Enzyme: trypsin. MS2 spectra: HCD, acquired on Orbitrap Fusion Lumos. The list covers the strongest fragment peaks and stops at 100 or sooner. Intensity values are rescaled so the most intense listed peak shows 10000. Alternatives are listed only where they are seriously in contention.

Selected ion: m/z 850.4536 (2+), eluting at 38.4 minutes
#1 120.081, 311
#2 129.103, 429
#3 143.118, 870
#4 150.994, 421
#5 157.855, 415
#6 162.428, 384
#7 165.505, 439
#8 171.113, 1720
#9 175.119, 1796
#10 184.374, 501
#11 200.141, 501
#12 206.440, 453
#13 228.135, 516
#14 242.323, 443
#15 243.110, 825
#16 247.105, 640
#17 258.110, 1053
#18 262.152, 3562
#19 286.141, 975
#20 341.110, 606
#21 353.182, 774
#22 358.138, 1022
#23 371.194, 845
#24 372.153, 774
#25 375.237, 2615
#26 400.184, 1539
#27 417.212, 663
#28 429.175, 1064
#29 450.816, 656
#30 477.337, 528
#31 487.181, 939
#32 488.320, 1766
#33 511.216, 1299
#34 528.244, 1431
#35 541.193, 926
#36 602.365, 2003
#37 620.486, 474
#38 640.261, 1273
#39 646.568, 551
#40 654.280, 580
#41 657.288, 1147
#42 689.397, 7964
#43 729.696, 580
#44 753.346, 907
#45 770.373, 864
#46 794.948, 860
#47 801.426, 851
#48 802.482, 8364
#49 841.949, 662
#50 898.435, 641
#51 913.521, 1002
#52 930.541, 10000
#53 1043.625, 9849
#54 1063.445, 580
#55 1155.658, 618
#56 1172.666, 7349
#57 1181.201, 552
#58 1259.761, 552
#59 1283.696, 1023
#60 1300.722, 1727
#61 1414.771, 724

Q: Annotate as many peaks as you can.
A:
mz,ion
175.12,y1 +R
262.15,y2 +S
375.24,y3 +L
488.32,y4 +L
602.37,y5 +N
689.40,y6 +S
802.48,y7 +L
930.54,y8 +Q
1043.63,y9 +L
1172.67,y10 +E
1300.72,y11 +Q
1414.77,y12 +N
171.11,b2 +VA
286.14,b3 +D
400.18,b4 +N
528.24,b5 +Q
657.29,b6 +E
770.37,b7 +L
898.44,b8 +Q
913.52,y8-17
1283.70,y11-17
511.22,b5-17
640.26,b6-17
753.35,b7-17
143.12,a2
841.95,precursor-17^2+
200.14,int(NL-28)
228.14,int(NL)
243.11,int(NQ)
258.11,int(QE)
353.18,int(QEL-18)
358.14,int(DNQ)
371.19,int(QEL)
372.15,int(NQE)
429.18,int(ADNQ)
487.18,int(DNQE)

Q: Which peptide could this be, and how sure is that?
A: VADNQELQLSNLLSR, probability 99%

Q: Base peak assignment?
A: Ion y8 is the peak at m/z 930.541: the last 8 residues (QLSNLLSR), charge 1+.